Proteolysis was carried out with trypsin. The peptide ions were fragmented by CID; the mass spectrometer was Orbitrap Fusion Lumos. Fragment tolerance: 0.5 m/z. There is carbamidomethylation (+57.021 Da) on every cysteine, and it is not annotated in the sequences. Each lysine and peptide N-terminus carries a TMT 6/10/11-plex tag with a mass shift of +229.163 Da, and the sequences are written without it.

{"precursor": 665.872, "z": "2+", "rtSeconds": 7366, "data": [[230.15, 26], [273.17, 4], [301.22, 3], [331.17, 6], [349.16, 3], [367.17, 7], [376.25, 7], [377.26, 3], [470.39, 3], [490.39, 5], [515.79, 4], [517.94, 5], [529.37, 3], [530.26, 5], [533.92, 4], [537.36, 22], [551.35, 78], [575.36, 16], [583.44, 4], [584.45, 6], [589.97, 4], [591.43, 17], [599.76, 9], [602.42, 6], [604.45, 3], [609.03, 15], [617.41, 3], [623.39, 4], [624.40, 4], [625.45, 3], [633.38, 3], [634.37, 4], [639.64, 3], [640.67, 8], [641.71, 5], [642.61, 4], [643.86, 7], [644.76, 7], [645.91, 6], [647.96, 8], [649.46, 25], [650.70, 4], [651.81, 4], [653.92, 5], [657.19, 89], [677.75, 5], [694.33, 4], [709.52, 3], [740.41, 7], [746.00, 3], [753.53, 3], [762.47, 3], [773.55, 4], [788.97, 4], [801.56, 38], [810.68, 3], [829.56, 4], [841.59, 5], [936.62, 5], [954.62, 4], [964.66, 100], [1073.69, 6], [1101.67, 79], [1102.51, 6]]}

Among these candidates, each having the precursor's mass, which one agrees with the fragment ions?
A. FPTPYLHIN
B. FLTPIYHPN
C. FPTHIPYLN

B, i.e. FLTPIYHPN. Matching b and y ions: 4 for A, 14 for B and 4 for C.

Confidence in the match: 0.99
Peak identities: 230.15 y2 | 367.17 y3 | 490.39 b2 | 530.26 y4 | 551.35 b7^2+ | 591.43 b3 | 599.76 b8^2+ | 657.19 p-18^2+ | 740.41 y6 | 773.55 a5 | 801.56 b5 | 954.62 y8 | 964.66 b6 | 1073.69 a7 | 1101.67 b7 | 1102.51 b7 isotope